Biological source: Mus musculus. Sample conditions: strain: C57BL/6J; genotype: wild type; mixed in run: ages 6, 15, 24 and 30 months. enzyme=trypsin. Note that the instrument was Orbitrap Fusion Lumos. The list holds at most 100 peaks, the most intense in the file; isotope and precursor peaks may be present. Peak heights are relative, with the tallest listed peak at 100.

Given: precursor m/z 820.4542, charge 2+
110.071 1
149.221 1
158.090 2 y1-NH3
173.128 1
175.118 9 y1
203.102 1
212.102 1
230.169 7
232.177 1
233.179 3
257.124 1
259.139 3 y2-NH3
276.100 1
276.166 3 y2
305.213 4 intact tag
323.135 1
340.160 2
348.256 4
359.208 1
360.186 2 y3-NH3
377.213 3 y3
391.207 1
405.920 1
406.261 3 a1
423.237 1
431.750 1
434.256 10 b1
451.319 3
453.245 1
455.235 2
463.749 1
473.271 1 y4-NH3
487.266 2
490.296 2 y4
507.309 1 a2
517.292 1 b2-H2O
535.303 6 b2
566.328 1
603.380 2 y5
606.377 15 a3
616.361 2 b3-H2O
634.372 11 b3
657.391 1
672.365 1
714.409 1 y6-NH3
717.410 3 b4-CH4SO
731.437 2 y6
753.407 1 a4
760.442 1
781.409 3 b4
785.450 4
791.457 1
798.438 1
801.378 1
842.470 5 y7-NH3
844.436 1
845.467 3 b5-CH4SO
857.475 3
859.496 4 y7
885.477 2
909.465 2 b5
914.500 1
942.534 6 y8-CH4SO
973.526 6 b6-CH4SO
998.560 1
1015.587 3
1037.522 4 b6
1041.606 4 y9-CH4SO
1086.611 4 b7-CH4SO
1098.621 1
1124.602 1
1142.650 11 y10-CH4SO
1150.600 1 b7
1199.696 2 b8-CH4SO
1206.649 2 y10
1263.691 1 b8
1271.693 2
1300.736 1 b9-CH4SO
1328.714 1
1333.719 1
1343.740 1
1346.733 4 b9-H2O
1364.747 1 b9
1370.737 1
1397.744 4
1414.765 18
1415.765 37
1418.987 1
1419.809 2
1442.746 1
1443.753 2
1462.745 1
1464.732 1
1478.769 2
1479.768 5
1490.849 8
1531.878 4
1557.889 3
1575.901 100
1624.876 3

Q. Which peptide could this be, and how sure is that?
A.
#1 [TMTpro]-ETVM[Oxidation]QQLLTTR	firm

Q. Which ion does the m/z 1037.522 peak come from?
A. Identity of m/z 1037.522: b6 - the first 6 residues (ETVMQQ), charge 1+.